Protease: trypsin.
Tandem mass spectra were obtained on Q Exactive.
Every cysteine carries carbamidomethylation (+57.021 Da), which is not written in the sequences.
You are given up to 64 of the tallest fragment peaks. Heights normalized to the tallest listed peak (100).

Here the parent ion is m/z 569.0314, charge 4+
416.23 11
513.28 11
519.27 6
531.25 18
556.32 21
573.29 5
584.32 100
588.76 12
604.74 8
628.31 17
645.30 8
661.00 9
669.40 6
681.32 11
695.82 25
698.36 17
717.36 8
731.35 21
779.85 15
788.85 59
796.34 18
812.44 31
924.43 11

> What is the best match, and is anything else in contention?
AIRDGAIDATIDHKN[Deamidated]GCMVSK
Match confidence: fairly high

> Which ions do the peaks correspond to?
y(6)+ (681.32), y(7)+ (796.34), y(8)+ (924.43), y(9)++ (531.25), y(10)++ (588.76), y(11)++ (645.30), y(12)++ (695.82), y(13)++ (731.35), y(14)++ (788.85), b(5)+ (513.28), b(6)+ (584.32), b(8)+ (812.44), y(14)-H2O++ (779.85), a(6)+ (556.32)

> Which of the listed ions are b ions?
b5, b6 and b8.

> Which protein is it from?
26S proteasome non-ATPase regulatory subunit 3 homolog A (RPN3A, Q9LNU4), residues 397 to 417 (shared; other genes: 4).